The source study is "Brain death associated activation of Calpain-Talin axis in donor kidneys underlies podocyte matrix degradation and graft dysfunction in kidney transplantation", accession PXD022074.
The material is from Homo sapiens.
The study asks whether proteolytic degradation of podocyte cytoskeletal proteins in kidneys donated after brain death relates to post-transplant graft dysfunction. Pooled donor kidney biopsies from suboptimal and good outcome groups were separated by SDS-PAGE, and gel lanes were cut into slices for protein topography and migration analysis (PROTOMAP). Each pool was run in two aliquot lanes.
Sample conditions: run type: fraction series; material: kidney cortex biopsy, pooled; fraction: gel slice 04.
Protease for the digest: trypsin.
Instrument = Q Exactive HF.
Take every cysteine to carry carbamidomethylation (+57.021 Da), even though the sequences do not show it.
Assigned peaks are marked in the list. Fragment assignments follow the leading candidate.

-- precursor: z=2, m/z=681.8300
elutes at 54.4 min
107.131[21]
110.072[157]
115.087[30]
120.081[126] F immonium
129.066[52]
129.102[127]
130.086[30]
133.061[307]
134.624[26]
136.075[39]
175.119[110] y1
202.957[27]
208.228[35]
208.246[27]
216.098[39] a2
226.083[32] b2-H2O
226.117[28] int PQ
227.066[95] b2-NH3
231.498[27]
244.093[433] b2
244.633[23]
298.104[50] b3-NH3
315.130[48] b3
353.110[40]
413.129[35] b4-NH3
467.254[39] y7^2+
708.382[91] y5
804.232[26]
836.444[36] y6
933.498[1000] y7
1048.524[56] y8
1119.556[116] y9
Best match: DQADPQCLFLR (secure)
PTMs: only the fixed ones | Elemental formula: C58H91N17O19S | Theoretical neutral mass: 1361.6398 Da | Share of listed intensity explained: 70% | Cleavages seen: 6 of 10 | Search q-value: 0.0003 | Observed mass: 1361.645 Da